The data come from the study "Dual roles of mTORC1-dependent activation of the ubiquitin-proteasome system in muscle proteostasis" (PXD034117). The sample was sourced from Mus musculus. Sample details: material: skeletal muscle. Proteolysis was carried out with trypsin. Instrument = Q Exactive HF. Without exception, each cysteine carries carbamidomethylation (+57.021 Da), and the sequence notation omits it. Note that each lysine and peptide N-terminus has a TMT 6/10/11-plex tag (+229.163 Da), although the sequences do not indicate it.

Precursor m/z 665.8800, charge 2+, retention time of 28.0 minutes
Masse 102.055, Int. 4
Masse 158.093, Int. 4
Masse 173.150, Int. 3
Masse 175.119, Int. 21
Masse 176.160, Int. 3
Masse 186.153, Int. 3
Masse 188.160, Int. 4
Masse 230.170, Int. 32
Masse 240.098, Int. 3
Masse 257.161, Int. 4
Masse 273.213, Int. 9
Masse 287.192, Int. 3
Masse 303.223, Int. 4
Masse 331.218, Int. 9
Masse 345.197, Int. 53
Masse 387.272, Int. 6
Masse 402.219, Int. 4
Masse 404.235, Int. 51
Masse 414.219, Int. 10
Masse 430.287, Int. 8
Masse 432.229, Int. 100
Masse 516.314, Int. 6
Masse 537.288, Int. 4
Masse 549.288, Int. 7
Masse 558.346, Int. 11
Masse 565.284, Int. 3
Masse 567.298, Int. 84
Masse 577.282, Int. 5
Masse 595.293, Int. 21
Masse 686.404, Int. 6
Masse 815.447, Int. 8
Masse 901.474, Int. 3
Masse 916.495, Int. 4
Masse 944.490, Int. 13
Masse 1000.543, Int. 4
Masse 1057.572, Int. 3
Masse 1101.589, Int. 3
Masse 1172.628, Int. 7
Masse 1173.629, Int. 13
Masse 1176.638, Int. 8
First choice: TVQQEEIVR
Confidence: 99%
Elemental formula: C54[13C]4H100N15[15N]O19 | Theoretical neutral mass: 1329.7455 Da | Mass error: -0.1 ppm | Share of listed intensity explained: 27% | Backbone bonds with an ion: 8 of 8 | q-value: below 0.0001 | Organism: Mus musculus | Measured neutral mass: 1329.745 Da | Stretches of unproven order: none
Peak labels: 175.119 -> y1 +R, 387.272 -> y3 +IV, 516.314 -> y4 +E, 901.474 -> y7 +QQE, 1000.543 -> y8 +V, 331.218 -> b1 +T, 430.287 -> b2 +V, 558.346 -> b3 +Q, 686.404 -> b4 +Q, 815.447 -> b5 +E, 944.490 -> b6 +E, 1057.572 -> b7 +I, 158.093 -> y1-NH3, 257.161 -> y2-NH3, 303.223 -> a1, 916.495 -> a6, 102.055 -> imm E, 230.170 -> intact tag